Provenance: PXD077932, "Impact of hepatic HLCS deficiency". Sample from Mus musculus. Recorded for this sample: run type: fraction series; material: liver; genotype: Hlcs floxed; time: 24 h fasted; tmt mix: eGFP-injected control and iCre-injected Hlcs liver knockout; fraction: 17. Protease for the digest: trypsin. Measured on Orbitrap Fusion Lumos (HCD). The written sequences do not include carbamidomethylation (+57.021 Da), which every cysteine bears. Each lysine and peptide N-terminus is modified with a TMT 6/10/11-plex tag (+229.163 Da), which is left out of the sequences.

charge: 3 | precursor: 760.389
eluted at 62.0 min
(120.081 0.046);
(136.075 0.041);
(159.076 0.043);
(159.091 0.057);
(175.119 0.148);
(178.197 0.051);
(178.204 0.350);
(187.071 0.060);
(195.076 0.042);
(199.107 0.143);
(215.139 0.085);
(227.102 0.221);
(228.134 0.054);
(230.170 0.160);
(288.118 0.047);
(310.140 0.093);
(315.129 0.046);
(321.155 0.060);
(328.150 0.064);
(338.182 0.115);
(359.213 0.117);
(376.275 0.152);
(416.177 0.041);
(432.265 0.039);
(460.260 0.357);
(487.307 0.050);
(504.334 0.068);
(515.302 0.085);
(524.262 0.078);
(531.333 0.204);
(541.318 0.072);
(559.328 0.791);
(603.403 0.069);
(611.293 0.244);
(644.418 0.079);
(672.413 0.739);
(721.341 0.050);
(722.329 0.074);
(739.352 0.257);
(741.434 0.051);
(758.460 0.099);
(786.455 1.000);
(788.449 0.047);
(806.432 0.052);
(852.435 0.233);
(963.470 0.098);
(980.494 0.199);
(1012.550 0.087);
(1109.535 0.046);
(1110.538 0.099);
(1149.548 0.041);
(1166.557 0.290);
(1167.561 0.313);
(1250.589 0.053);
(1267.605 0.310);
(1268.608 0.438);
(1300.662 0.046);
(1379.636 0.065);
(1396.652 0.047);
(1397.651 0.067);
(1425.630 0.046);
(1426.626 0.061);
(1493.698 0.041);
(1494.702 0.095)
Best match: ETVINPETGEQIQSWYR
Confidence: firm
Close rivals: nothing close
Mods: only the fixed ones; Molecular formula: C98[13C]4H156N25[15N]O33; Calculated mass: 2278.1433 Da; Share of listed intensity explained: 83%; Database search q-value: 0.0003; From protein: Dipeptidyl peptidase 3 (Dpp3, Q99KK7); Location: 474-490; Observed mass: 2278.145 Da; Residues the ladder does not order: none
Fragment ions: 136.075 imm. Y, 159.076 int TG, 159.091 imm. W, 175.119 y1, 187.071 int GE, 199.107 int PE-CO, 227.102 int PE, 228.134 int IN, 230.170 intact tag, 288.118 int ETG, 310.140 int PET-H2O, 315.129 int GEQ, 321.155 y2-NH3, 328.150 int PET, 338.182 y2, 359.213 b1, 416.177 int TGEQ, 432.265 a2, 460.260 b2, 524.262 y3, 531.333 a3, 541.318 b3-H2O, 559.328 b3, 611.293 y4, 644.418 a4, 672.413 b4, 721.341 y5-H2O, 722.329 y5-NH3, 739.352 y5, 758.460 a5, 786.455 b5, 852.435 y6, 963.470 y7-NH3, 980.494 y7, 1012.550 b7, 1109.535 y8, 1166.557 y9, 1167.561 y9 isotope, 1250.589 y10-NH3, 1267.605 y10, 1268.608 y10 isotope, 1396.652 y11, 1397.651 y11 isotope, 1493.698 y12